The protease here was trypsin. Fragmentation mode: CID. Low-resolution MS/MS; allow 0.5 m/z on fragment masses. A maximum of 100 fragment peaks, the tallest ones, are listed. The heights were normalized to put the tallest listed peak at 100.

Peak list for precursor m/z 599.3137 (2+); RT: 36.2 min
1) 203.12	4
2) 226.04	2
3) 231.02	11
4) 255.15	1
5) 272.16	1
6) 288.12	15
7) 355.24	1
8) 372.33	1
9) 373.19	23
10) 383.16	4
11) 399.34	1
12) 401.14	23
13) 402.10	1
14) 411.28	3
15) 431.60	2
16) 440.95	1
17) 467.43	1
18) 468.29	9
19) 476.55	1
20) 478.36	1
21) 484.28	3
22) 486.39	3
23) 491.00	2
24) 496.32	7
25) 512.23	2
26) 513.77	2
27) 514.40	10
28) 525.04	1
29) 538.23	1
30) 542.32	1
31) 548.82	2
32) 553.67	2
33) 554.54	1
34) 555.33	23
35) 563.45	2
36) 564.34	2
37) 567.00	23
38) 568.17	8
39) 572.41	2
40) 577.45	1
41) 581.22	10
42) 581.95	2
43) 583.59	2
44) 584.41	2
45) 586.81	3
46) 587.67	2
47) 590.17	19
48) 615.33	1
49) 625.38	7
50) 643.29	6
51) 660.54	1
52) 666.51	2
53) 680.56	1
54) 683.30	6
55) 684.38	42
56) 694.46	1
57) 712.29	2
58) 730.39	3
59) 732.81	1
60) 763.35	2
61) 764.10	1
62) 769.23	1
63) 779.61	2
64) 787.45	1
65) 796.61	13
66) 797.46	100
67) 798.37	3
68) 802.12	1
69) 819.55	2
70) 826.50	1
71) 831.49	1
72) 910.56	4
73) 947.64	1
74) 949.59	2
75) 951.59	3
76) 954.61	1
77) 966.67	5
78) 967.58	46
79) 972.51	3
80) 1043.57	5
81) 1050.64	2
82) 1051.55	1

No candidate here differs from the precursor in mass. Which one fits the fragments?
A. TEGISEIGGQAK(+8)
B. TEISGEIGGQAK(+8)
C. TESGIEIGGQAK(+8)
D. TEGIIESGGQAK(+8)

Option D. In terms of matched b and y ions, the counts are 18 for A, 14 for B, 14 for C and 20 for D.

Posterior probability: 99%
Ion assignments:
y8	797.46
y10	967.58
y7	684.38
b4	401.14
a4	373.19
y6	555.33
precursor-H2O++	590.17
b3	288.12
b2	231.02
b5	514.40
y5	468.29
b5-H2O	496.32
b6-H2O	625.38
b6	643.29
b11	1043.57
y9	910.56
a2	203.12
b4-H2O	383.16
a5	486.39
b10	972.51
b7	730.39
y10++	484.28
y4	411.28
y8 isotope	798.37
y11++	548.82
b4 isotope	402.10